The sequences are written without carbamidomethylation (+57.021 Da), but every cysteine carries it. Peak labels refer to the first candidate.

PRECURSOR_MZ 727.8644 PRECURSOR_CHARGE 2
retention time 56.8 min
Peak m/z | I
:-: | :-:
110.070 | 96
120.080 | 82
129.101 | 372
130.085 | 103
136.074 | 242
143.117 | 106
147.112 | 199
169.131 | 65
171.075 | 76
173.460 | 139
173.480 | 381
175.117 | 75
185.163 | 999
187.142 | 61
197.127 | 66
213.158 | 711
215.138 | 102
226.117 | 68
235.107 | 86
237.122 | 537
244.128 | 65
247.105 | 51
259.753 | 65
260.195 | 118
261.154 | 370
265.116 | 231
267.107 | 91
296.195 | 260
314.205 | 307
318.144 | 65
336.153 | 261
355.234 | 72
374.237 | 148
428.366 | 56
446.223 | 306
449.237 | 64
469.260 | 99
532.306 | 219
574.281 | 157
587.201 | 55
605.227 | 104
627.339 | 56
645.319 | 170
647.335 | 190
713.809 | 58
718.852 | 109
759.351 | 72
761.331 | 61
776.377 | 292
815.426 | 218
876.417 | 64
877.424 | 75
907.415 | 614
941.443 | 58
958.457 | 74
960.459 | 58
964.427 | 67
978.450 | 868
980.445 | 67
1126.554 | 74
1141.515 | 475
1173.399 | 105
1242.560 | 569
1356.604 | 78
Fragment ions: 129.101 is y1-H2O, 130.085 is y1-NH3, 136.074 is immonium Y, 147.112 is y1, 185.163 is a2, 187.142 is int LT-CO, 197.127 is int LT-H2O, 213.158 is b2, 215.138 is int LT, 235.107 is int YA, 237.122 is int TY-CO, 244.128 is y2-NH3, 247.105 is int TY-H2O, 261.154 is y2, 265.116 is int TY, 296.195 is b3-H2O, 314.205 is b3, 318.144 is int TYA-H2O, 336.153 is int TYA, 374.237 is y3, 449.237 is int LTYA, 532.306 is y5, 647.335 is y6, 718.852 is prec-H2O++, 759.351 is y7-NH3, 776.377 is y7, 907.415 is y8, 978.450 is y9, 1141.515 is y10, 1242.560 is y11
Plausible peptides:
1) VLTYAMEDSAINK, 0.99
Modified residues: none
Matched intensity: 71%
Bond coverage: 10 of 12
Neutral mass: 1453.714 Da
Stretches of unproven order: V1-L2, S9-A10

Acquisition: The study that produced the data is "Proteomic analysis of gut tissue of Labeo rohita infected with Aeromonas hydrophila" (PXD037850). Sample source (organism): Labeo rohita. Cleavage enzyme: trypsin. Measured on Orbitrap Fusion (HCD).